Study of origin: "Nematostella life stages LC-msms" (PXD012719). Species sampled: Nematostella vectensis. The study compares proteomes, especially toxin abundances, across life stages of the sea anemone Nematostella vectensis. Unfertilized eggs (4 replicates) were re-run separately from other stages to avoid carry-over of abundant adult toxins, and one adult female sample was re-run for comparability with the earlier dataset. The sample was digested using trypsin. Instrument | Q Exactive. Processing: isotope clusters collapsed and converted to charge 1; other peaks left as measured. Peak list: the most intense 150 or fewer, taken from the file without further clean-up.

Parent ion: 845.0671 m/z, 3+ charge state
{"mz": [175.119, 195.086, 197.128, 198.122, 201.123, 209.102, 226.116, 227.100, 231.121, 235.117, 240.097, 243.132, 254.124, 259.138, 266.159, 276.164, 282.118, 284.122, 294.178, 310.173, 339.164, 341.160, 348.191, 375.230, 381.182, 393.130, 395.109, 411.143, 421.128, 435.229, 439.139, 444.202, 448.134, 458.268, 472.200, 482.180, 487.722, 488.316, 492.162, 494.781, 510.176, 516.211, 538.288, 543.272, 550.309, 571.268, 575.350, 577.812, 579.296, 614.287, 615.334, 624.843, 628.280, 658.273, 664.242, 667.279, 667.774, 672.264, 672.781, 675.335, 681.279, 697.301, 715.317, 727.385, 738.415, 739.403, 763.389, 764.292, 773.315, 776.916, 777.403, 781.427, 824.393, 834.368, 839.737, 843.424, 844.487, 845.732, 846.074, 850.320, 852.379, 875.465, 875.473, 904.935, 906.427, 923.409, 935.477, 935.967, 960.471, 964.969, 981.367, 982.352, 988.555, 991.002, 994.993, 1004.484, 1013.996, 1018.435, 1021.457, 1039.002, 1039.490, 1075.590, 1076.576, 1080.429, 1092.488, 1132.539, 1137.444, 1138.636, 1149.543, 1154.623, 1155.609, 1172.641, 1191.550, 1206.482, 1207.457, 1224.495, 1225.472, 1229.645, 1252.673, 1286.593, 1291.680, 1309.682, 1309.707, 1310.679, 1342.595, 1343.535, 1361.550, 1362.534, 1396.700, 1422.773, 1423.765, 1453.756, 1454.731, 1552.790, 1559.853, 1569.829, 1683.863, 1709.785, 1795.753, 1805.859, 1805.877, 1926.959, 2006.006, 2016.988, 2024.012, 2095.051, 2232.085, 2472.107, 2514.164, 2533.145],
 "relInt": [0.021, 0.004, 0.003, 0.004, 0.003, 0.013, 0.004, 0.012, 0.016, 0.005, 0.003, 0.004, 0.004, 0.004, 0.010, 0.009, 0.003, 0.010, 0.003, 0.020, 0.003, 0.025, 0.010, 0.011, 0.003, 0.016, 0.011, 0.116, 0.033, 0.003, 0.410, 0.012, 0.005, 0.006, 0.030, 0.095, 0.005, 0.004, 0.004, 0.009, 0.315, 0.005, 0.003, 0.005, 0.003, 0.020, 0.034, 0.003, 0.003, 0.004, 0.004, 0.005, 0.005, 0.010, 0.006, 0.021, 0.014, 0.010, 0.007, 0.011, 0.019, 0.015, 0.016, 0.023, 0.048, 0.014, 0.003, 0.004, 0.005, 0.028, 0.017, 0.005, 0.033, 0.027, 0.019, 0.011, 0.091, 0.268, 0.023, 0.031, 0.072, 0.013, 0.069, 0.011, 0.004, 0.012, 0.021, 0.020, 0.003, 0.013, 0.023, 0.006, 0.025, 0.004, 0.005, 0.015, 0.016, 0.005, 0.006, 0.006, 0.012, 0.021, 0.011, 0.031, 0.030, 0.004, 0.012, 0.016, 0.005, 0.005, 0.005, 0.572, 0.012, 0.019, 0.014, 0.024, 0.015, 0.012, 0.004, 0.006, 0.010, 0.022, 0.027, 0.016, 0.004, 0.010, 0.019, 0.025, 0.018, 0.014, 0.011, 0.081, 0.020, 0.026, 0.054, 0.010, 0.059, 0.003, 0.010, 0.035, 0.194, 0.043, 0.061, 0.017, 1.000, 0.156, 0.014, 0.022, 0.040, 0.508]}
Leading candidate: C[Pyro-carbamidomethyl]GTHAPGWMVGSHPSLHYSLVTR
Conf.: likely, 70%
Next best: none of these [long shot, 30%]
Interpreted peaks:
mz,ion
175.119,y1
201.123,SL internal
209.102,HA internal
226.116,APG internal
235.117,HP internal
259.138,y2-NH3
276.164,y2
282.118,GSH internal
341.160,PGW internal
375.230,y3
411.143,a4
421.128,b4-H2O
439.139,b4
472.200,PGWM internal
482.180,b9-H2O^2+
488.316,y4
492.162,b5-H2O
494.781,y8^2+
510.176,b5
571.268,PGWMV internal
575.350,y5
577.812,y10-H2O^2+
664.242,b7
681.279,b13^2+
727.385,y13^2+
738.415,y6
773.315,b15^2+
776.916,y14^2+
850.320,b8
875.473,y7
935.477,y16^2+
981.367,b9
988.555,y8
1075.590,y9
1080.429,b10
1154.623,y10-H2O
1155.609,y10-NH3
1172.641,y10
1206.482,b12-H2O
1224.495,b12
1291.680,y11-H2O
1309.707,y11
1343.535,b13-H2O
1361.550,b13
1453.756,y13
1683.863,y15
1926.959,y17
2006.006,y18-H2O
2024.012,y18
2095.051,y19
2232.085,y20